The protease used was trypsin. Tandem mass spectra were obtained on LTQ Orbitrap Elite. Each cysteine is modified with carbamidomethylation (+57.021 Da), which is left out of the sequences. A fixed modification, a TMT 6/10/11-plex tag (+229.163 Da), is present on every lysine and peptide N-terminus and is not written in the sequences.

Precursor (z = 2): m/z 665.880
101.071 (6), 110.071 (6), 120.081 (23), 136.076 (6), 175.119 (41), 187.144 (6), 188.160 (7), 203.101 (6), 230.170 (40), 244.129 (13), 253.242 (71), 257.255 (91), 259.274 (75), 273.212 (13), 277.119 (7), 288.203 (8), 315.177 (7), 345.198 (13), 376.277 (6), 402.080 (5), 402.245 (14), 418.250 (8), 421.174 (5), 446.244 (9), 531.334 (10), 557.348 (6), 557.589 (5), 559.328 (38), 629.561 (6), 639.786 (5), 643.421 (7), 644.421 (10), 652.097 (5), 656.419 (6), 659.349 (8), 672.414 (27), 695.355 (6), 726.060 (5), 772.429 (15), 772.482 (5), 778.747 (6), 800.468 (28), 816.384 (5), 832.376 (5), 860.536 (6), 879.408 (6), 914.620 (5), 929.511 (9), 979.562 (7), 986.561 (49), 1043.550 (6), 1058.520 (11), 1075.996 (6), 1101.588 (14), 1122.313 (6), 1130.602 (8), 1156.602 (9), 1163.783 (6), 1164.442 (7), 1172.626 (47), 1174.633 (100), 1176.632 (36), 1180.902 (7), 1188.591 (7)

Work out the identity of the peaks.
101.071  Q immonium
175.119  y(1)+
230.170  whole tag
288.203  y(2)+
345.198  b(1)+
402.245  y(3)+
418.250  a(2)+
446.244  b(2)+
531.334  a(3)+
559.328  b(3)+
644.421  a(4)+
659.349  y(5)+
672.414  b(4)+
772.429  y(6)+
800.468  b(5)+
929.511  b(6)+
986.561  y(8)+
1043.550  b(7)+

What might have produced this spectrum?
DTILQENLR
Conf.: very strong
Runners-up: none

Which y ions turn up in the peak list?
y1, y2, y3, y5, y6 and y8.

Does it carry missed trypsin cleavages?
It has none.

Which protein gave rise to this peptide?
Guanine nucleotide-binding protein subunit alpha-12 (MGAL_10B068275, A0A8B6F720), residues 347 to 355.